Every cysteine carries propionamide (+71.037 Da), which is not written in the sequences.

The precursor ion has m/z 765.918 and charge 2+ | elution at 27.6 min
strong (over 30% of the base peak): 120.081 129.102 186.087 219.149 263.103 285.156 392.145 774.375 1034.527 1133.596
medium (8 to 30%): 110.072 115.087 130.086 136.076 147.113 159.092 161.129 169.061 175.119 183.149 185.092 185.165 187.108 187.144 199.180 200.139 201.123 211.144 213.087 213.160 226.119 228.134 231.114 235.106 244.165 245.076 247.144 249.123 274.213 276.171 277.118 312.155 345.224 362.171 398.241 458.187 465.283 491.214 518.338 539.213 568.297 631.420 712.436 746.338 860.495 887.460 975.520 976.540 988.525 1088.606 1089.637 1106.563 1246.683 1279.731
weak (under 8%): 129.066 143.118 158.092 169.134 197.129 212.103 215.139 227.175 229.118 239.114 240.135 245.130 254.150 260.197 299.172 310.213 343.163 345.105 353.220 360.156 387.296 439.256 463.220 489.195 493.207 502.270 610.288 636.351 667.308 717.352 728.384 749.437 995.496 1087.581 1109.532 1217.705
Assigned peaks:
* 120.08 = F immonium
* 186.09 = b_2
* 1034.53 = y_9
* 285.16 = b_3
* 774.38 = y_7
* 1133.60 = y_10
* 887.46 = y_8
* 175.12 = y_1
* 1246.68 = y_11
* 398.24 = b_4
* 169.06 = b_2-NH3
* 345.22 = y_3
* 717.35 = y_6
* 158.09 = a_2
* 299.17 = int LGQ
Best candidate: GQVLVFLGQS(+27.99)EGLR
Chance of being right: 80%
Runners-up: another sequence or form (confidence 20%)

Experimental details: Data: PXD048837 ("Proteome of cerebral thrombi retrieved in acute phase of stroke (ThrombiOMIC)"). Material from Homo sapiens was analysed. Sample details: material: cerebral thrombus; clinical group: acute ischemic stroke with large vessel occlusion; treatment: mechanical thrombectomy; extract: gel portion 130-40 kDa, in-gel tryptic digest. Digestion was done with trypsin. The measurements used Q Exactive as the mass spectrometer and HCD for fragmentation.